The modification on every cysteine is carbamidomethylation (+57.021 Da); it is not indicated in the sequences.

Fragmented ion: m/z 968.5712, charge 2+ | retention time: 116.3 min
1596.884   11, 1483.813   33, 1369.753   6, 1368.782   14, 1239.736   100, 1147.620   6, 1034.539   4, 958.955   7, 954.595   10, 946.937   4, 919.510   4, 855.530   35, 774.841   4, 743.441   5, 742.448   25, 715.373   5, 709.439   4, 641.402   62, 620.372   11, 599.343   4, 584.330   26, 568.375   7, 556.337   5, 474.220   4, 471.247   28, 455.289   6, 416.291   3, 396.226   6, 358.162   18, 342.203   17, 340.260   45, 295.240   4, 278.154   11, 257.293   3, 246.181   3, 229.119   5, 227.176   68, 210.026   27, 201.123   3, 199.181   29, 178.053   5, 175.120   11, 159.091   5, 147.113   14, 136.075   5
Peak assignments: {"y1 +K": 147.113, "y2 +V": 246.181, "y4 +AV": 416.291, "y6 +PQ": 641.402, "y7 +T": 742.448, "y8 +L": 855.530, "y9 +V": 954.595, "y12 +PTS": 1239.736, "y12^2": 620.372, "y13 +E": 1368.782, "y14 +D": 1483.813, "y15 +L": 1596.884, "b2 +LL": 227.176, "b3 +I": 340.260, "b5 +LD": 568.375, "a2": 199.181, "int. LD-CO": 201.123, "int. LD": 229.119, "int. ILD": 342.203, "int. LDE": 358.162, "int. PQAV": 396.226, "int. LILD": 455.289, "int. ILDE": 471.247, "int. PTSVLT": 599.343}
Candidate: LLILDEPTSVLTPQAVVK [firm]
Elemental formula: C89H154N20O27
Monoisotopic mass: 1935.1292 Da
Precursor mass error: -0.7 ppm
Intensity explained: 78%
Bonds covered: 12 of 17
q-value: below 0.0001
Precursor neutral mass: 1935.128 Da

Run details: Protein digestion was performed with trypsin. Mass spectrometer used: Q Exactive.